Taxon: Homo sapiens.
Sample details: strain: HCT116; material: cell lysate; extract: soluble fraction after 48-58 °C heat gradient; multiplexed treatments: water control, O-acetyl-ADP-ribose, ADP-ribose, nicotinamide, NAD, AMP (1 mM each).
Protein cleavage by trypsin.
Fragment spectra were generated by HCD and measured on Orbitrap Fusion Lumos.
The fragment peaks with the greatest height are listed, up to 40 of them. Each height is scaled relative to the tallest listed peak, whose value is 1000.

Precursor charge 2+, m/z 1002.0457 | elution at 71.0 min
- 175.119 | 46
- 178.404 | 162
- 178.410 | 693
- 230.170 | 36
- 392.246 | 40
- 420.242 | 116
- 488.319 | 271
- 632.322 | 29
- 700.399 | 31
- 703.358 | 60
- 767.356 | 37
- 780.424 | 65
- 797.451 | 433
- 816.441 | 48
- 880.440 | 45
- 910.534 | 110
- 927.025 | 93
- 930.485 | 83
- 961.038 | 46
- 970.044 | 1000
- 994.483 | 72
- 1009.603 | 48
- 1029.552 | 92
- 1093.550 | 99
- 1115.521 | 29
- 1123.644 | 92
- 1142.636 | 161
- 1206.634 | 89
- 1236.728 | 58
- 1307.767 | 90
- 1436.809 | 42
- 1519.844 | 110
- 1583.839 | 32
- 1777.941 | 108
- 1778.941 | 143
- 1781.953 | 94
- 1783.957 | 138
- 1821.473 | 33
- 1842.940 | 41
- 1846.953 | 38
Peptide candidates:
* [TMTpro]-DM[Oxidation]EALNVLPPDVLTR 99%
PTMs: a TMTpro tag on the N-terminus and oxidation on M2 | Explained intensity: 67% | Bonds covered: 11 of 14 | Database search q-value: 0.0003 | From protein: Cysteine--tRNA ligase, cytoplasmic (CARS1, P49589) | Measured neutral mass: 2002.077 Da
Annotated peaks: 175.119: y1, 392.246: a1, 420.242: b1, 488.319: y4, 632.322: b3-CH4SO, 700.399: y6, 703.358: b4-CH4SO, 767.356: b4, 780.424: y7-NH3, 797.451: y7, 816.441: b5-CH4SO, 880.440: b5, 910.534: y8, 930.485: b6-CH4SO, 970.044: precursor-CH4SO++, 994.483: b6, 1009.603: y9, 1029.552: b7-CH4SO, 1093.550: b7, 1123.644: y10, 1142.636: b8-CH4SO, 1206.634: b8, 1236.728: y11, 1307.767: y12, 1436.809: y13, 1519.844: y14-CH4SO, 1583.839: y14